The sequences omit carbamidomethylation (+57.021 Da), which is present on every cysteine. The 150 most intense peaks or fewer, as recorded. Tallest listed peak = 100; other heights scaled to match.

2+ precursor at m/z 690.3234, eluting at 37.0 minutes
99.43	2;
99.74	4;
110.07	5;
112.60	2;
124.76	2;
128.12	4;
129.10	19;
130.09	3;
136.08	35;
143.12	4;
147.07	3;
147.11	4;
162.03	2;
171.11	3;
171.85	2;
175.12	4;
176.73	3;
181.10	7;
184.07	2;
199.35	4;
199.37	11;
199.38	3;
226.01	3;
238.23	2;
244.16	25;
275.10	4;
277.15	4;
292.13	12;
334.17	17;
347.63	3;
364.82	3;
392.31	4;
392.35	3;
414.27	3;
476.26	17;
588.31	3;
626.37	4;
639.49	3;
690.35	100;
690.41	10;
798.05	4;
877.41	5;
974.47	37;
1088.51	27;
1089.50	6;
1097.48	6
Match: YQNPSQADGLMR (0.90)
Elemental formula: C57H90N18O20S
Calculated monoisotopic mass: 1378.6299 Da
Precursor error: +1.7 ppm
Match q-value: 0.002
Species: Schistosoma mansoni
Fragment assignments:
* 974.47 = y9
* 136.08 = Y immonium
* 1088.51 = y10
* 476.26 = y4
* 292.13 = b2
* 877.41 = y8
* 175.12 = y1
* 143.12 = GL-CO internal
* 275.10 = b2-NH3
* 171.11 = GL internal

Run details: The sample is from Schistosoma mansoni. Sample conditions: material: esophageal fragment of adult worm; time: adult, 45 days after mouse infection. The sample was digested using trypsin. The spectra were recorded on Q Exactive HF.